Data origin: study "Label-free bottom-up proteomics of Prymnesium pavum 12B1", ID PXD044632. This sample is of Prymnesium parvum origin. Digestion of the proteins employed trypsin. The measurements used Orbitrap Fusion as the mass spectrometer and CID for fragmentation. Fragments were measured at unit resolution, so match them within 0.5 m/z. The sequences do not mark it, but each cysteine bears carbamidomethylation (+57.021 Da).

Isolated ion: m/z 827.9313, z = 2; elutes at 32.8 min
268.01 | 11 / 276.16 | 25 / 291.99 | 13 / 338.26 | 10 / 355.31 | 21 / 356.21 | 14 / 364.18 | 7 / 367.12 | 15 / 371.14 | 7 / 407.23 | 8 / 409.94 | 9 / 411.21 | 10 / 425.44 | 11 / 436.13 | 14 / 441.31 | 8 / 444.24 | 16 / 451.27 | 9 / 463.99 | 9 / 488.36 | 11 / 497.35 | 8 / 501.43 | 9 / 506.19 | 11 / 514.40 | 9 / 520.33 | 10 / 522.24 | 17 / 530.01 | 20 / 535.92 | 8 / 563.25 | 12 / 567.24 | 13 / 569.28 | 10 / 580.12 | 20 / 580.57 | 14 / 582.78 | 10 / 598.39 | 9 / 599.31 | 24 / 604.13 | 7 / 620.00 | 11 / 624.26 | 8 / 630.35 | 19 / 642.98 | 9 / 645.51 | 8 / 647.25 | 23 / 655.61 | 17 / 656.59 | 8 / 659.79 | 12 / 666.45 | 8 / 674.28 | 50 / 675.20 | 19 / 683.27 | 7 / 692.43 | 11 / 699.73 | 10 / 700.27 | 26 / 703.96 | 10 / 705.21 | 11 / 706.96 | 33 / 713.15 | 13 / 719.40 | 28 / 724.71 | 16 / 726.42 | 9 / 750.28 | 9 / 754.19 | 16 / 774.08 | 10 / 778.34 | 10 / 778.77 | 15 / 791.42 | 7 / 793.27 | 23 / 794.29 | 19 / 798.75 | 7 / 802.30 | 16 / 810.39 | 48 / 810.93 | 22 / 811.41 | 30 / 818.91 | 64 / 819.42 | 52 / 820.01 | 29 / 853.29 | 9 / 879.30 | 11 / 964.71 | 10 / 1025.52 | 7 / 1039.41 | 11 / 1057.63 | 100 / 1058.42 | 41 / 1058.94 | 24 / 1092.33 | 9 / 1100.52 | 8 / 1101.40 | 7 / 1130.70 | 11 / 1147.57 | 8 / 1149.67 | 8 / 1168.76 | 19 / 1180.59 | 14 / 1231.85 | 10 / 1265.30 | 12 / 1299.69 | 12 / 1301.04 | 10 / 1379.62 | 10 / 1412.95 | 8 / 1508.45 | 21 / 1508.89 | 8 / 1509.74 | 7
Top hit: EILNQPSAKPATEEK [99%]
Error: -5.6 ppm
Bond coverage: 7 of 14
Taxon: Prymnesium parvum
Observed mass: 1653.848 Da
Residues whose order the peaks leave open: E1-I2, N4-Q5, P6-A8, P10-A11, T12-E13, E14-K15
Marked peaks:
1057.63 → y10
818.91 → prec-H2O²⁺
674.28 → y6
706.96 → y13²⁺
276.16 → y2
675.20 → y6 iso1
802.30 → y7
1299.69 → y12
506.19 → y4
338.26 → b3-H2O
1379.62 → b13
598.39 → b5
853.29 → b8
1149.67 → b11